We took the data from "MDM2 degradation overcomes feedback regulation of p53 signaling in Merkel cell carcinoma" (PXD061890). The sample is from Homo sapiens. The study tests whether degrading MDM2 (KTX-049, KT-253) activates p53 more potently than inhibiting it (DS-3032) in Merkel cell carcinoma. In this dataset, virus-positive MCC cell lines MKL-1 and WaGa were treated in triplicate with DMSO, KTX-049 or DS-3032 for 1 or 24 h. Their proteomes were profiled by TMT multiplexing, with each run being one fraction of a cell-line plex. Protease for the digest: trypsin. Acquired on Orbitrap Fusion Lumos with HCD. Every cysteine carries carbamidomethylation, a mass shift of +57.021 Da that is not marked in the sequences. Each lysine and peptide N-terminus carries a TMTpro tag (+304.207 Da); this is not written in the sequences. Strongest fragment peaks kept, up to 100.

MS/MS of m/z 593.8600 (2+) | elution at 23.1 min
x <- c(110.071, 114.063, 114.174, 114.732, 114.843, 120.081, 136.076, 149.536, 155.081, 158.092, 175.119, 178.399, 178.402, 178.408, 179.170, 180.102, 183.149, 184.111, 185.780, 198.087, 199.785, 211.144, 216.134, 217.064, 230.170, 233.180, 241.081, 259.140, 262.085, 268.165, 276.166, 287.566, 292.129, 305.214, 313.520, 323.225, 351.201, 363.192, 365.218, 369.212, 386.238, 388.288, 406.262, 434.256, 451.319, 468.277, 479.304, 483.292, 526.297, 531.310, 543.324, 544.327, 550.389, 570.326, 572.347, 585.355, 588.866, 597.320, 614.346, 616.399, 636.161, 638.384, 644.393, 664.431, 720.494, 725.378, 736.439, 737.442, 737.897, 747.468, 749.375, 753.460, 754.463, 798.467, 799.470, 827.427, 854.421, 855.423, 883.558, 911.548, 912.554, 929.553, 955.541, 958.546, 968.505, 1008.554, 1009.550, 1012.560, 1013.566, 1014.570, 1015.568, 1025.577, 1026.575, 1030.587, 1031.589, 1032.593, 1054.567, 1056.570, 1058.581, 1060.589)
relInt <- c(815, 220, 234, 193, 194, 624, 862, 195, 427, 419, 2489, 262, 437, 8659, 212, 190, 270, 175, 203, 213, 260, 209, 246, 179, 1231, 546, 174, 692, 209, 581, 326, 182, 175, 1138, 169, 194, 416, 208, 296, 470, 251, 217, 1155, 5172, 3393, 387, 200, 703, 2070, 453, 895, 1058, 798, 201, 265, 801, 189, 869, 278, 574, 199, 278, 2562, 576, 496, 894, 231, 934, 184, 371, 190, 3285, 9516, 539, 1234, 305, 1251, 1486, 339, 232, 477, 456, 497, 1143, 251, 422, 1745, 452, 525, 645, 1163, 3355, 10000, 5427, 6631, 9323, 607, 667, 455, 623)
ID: EPLPGLTR [near certain, 98%]
Mods: only the fixed ones
Elemental formula: C47[13C]7H92N12[15N]2O15
Theoretical neutral mass: 1185.7042 Da
Matched intensity: 20%
Backbone bonds with an ion: 6 of 7
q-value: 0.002
Source protein: Leukocyte receptor cluster member 8 (LENG8, Q96PV6)
Protein's organism: Homo sapiens
Neutral mass: 1185.705 Da
Annotated peaks: 158.092 [y1-NH3], 175.119 [y1], 259.140 [y2-NH3], 276.166 [y2], 305.214 [tag ion], 406.262 [a1], 434.256 [b1], 526.297 [y5-NH3], 531.310 [b2], 543.324 [y5], 616.399 [a3], 644.393 [b3], 736.439 [y7-NH3], 753.460 [y7], 798.467 [b5], 883.558 [a6], 911.548 [b6]